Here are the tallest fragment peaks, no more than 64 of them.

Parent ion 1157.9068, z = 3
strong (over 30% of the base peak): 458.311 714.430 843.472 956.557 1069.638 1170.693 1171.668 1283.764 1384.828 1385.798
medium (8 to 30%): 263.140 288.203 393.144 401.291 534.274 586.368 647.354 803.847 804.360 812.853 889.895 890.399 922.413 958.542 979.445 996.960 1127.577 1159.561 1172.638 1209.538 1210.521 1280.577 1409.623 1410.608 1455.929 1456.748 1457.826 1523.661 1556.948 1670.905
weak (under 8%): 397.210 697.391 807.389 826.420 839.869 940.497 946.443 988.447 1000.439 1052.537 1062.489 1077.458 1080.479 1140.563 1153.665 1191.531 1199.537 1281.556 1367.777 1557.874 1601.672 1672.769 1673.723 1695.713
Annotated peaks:
mz,ion
288.203,y2 +IR
401.291,y3 +L
458.311,y4 +G
586.368,y5 +Q
714.430,y6 +Q
843.472,y7 +E
956.557,y8 +L
1069.638,y9 +L
1170.693,y10 +T
1283.764,y11 +L
1384.828,y12 +T
393.144,b3 +LC[+47.9847]Q
1199.537,b10
1601.672,b14
697.391,y6-NH3
1153.665,y10-NH3
1367.777,y12-NH3
397.210,internal PEGI
647.354,internal PEGIHI
Interpretation: LC[+47.9847]QPEGIHIC[+57.0215]DGTEAENTATLTLLEQQGLIR
Confidence: possible

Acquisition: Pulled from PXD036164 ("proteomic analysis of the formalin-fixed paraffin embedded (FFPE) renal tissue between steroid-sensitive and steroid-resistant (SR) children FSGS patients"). In terms of species, the sample is from Homo sapiens. The sample: material: kidney biopsy, formalin-fixed paraffin-embedded; clinical group: focal segmental glomerulosclerosis (children). Cleaved with trypsin. MS/MS on Q Exactive HF, fragmentation by HCD.